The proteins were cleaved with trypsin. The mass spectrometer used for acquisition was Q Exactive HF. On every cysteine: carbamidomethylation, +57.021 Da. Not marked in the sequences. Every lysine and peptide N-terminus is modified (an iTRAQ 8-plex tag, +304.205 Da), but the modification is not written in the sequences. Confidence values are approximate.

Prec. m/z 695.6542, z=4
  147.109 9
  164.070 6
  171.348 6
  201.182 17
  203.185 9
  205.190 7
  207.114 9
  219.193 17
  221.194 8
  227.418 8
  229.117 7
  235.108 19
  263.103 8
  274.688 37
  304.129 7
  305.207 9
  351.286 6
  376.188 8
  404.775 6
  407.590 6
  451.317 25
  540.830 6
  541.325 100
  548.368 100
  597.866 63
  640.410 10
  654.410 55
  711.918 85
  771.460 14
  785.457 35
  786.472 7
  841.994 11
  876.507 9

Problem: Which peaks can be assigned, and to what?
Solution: 451.317 y1, 548.368 y2, 274.688 y2++, 404.775 b2++, 541.325 b5++, 597.866 b6++, 654.410 b7++, 711.918 b8++, 785.457 b9++, 841.994 b10++, 876.507 b11-H2O++, 207.114 SF-CO internal, 229.117 DL internal, 235.108 SF internal, 263.103 N[+0.9840]F internal, 376.188 LN[+0.9840]F internal

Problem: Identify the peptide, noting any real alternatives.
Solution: KAGTDLLN[+0.9840]FLSSFIDPK 0.99

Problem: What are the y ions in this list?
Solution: y1 and y2.

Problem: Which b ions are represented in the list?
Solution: b2, b5, b6, b7, b8, b9 and b10.

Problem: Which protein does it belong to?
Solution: Apolipoprotein A-II (A0A8C2N8X7), residues 146 to 162; number of other genes with the same peptide: 1.

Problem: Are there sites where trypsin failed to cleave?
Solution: 1 (after K1).